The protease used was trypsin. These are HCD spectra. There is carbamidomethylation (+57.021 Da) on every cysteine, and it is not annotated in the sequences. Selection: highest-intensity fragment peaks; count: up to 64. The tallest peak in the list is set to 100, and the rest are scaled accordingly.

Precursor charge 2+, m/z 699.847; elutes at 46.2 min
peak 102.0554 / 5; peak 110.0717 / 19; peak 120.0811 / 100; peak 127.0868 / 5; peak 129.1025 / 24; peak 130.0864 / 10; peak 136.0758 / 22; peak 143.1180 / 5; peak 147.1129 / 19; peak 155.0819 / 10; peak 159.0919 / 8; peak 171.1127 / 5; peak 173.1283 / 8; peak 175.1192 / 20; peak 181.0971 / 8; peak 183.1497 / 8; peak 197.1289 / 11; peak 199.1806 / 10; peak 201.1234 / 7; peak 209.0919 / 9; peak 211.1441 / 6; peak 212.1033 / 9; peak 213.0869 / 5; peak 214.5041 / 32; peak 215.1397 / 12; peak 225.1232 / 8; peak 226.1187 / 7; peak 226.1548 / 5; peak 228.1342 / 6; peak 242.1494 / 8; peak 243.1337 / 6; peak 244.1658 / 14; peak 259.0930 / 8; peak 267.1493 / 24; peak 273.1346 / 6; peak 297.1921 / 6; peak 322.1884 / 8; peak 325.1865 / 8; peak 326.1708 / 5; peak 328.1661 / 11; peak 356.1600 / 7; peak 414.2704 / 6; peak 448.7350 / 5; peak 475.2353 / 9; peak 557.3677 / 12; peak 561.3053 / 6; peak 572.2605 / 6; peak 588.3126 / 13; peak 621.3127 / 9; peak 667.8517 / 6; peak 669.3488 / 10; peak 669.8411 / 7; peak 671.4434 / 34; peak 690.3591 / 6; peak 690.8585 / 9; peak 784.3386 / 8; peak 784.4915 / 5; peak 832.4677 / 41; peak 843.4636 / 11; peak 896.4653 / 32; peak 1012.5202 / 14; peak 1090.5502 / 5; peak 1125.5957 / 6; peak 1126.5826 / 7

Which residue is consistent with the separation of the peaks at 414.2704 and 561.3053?
Gap of 147.0349 observed, consistent with residue mass 147.0354 for methionine (M) with oxidation.

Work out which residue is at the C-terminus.
Residue: lysine (K).

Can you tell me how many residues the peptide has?
12 amino acid residues.

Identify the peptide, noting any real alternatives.
[-17.0265]-QPFFPTHM[+15.9949]GPIK
Confidence: high

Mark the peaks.
110.0717 -> H immonium | 120.0811 -> F immonium | 129.1025 -> y1-18 | 130.0864 -> y1-17 | 147.1129 -> y1 | 181.0971 -> a2 | 209.0919 -> b2 | 328.1661 -> a3 | 356.1600 -> b3 | 414.2704 -> y4 | 448.7350 -> y8^2 | 561.3053 -> y5 | 667.8517 -> p-64^2 | 832.4677 -> y8-64 | 896.4653 -> y8

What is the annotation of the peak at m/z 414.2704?
m/z 414.2704 is labelled y4, which refers to the last 4 residues (GPIK), charge 1+.

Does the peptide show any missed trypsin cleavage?
No.

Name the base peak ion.
m/z 120.0811 = F immonium; the immonium ion of phenylalanine.

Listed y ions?
y1, y4, y5 and y8.